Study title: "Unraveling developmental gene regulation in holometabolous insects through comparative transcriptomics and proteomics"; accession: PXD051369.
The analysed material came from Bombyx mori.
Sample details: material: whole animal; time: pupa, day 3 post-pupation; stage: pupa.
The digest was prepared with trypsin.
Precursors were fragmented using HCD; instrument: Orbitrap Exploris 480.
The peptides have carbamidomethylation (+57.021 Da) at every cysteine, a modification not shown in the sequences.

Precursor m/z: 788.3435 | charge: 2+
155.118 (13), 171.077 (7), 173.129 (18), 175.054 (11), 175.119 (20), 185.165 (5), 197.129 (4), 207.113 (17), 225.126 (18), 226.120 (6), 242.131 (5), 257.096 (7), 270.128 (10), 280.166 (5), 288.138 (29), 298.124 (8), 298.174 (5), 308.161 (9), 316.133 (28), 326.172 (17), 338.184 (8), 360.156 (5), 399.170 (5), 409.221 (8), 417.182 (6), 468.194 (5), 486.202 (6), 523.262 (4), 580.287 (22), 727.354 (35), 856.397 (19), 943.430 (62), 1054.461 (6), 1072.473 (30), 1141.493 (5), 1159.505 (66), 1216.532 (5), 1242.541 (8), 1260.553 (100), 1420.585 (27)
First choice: (+42.01)-ICTSESEFGNAYR, 80%; else something unlisted, 20%
Precursor neutral mass: 1574.672 Da
Fragment annotation: 175.119: y1, 338.184: y2, 409.221: y3, 523.262: y4, 580.287: y5, 727.354: y6, 856.397: y7, 943.430: y8, 1072.473: y9, 1159.505: y10, 1260.553: y11, 1420.585: y12, 316.133: b2, 417.182: b3, 1054.461: y9-H2O, 1141.493: y10-H2O, 1242.541: y11-H2O, 298.124: b2-H2O, 399.170: b3-H2O, 486.202: b4-H2O, 288.138: a2